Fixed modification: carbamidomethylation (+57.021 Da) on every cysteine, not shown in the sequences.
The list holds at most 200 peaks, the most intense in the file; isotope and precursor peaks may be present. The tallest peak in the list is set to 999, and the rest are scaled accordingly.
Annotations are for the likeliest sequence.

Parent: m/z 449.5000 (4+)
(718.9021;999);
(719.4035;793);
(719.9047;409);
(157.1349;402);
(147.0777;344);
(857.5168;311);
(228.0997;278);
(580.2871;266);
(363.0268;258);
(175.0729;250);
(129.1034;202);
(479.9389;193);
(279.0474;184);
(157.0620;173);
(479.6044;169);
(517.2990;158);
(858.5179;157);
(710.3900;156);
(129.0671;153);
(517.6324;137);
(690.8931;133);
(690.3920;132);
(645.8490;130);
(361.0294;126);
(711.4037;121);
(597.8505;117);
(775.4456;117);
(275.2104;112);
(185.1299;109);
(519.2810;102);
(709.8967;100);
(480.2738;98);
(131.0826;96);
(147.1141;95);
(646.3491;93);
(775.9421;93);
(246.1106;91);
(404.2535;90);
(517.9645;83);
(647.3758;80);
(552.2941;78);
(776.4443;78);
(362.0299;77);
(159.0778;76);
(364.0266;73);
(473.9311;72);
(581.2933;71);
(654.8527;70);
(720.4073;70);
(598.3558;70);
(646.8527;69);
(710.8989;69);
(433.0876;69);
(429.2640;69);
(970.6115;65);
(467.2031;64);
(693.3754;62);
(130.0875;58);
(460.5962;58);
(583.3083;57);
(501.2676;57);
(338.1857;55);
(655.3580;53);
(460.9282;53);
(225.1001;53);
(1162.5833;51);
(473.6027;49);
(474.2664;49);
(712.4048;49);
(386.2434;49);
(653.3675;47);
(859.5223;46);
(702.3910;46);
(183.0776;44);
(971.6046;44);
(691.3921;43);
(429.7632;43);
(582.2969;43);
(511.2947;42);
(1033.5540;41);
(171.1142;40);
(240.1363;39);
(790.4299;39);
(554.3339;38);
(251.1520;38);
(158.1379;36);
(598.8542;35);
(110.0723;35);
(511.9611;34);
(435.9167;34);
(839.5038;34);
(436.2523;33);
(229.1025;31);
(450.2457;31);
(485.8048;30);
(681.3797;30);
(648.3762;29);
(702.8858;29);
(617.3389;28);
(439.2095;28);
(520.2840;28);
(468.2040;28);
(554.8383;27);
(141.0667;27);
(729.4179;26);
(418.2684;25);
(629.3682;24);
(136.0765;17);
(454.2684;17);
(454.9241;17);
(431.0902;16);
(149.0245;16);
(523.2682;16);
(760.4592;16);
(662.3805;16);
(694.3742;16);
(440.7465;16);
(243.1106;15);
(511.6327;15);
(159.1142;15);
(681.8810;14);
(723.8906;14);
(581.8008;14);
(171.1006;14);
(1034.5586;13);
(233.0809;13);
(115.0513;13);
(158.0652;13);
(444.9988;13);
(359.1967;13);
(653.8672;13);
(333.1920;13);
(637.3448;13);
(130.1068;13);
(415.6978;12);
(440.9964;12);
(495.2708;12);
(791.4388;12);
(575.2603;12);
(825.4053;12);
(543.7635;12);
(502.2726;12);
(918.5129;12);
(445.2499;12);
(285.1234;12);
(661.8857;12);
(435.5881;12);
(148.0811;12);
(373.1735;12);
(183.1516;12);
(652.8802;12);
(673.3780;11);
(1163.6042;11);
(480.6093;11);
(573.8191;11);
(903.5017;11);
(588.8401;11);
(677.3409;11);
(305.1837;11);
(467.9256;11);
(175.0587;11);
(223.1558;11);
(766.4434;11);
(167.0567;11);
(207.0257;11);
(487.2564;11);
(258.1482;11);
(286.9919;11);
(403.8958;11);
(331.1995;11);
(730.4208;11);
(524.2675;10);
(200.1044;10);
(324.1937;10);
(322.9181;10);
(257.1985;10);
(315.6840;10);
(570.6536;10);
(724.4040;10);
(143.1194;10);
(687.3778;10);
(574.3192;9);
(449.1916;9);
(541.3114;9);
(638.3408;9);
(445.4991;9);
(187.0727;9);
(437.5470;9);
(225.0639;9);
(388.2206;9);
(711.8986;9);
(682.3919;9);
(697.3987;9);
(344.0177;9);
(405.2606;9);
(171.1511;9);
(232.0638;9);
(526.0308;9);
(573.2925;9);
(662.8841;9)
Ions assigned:
immonium H: 110.0723
internal-GG: 115.0513
y1-H2O: 129.1034
y1-NH3: 130.0875
y1-H2O iso1: 130.1068
internal-SA-CO: 131.0826
internal-SA-H2O: 141.0667
internal-LG-CO: 143.1194
a2: 147.0777
y1: 147.1141
a2 iso1: 148.0811
b2-H2O: 157.0620
internal-AL-CO: 157.1349
b2-H2O iso1: 158.0652
internal-AL-CO iso1: 158.1379
internal-SA: 159.0778
internal-LG: 171.1142
b2: 175.0729
internal-AL: 185.1299
internal-HL-CO: 223.1558
internal-SH: 225.1001
b3-H2O: 228.0997
b3-H2O iso1: 229.1025
internal-EK-H2O: 240.1363
internal-GGQ: 243.1106
b3: 246.1106
internal-HL: 251.1520
y2-H2O: 257.1985
internal-EK: 258.1482
y2: 275.2104
y5^2: 324.1937
a4: 331.1995
internal-SHL: 338.1857
b4: 359.1967
internal-KDE: 373.1735
y3-H2O: 386.2434
y3: 404.2535
y3 iso1: 405.2606
y7^2: 429.2640
y7^2 iso1: 429.7632
prec-H2O^4: 444.9988
prec-NH3^4: 445.2499
prec-NH3^4 iso1: 445.4991
internal-PIKD: 454.2684
y12^3: 460.5962
y12^3 iso1: 460.9282
y13^3: 479.6044
y13^3 iso1: 479.9389
y13^3 iso2: 480.2738
y13^3 iso3: 480.6093
y8^2: 485.8048
y4-H2O: 501.2676
y4-H2O iso1: 502.2726
y14^3: 517.2990
y14^3 iso1: 517.6324
y14^3 iso2: 517.9645
y4: 519.2810
y4 iso1: 520.2840
y9^2: 554.3339
y9^2 iso1: 554.8383
y10-H2O^2: 588.8401
y10^2: 597.8505
y10^2 iso1: 598.3558
y10^2 iso2: 598.8542
y5-H2O: 629.3682
y5: 647.3758
y5 iso1: 648.3762
y11-H2O^2: 652.8802
y11-NH3^2: 653.3675
y11-NH3^2 iso1: 653.8672
y11^2: 661.8857
y12-H2O^2: 681.3797
y12-H2O^2 iso1: 681.8810
y12^2: 690.3920
y12^2 iso1: 690.8931
y12^2 iso2: 691.3921
y13-H2O^2: 709.8967
y13-NH3^2: 710.3900
y13^2: 718.9021
y13^2 iso1: 719.4035
y13^2 iso2: 719.9047
y13^2 iso3: 720.4073
y6: 760.4592
y14-H2O^2: 766.4434
y14^2: 775.4456
y14^2 iso1: 775.9421
y14^2 iso2: 776.4443
y7-H2O: 839.5038
y7: 857.5168
y7 iso1: 858.5179
y7 iso2: 859.5223
Proposed peptides:
  SSALGGQSHLPIKDEKK (confidence 99%)
Chemical formula: C77H131N23O26; Precursor mass error: +4.1 ppm; Bond coverage: 15 of 16; From protein: Transducin-like enhancer protein 4 (TLE4, Q04727); Residues: 173-189; Species: Homo sapiens

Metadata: Sample source (organism): Homo sapiens. Which fragmentation method? HCD.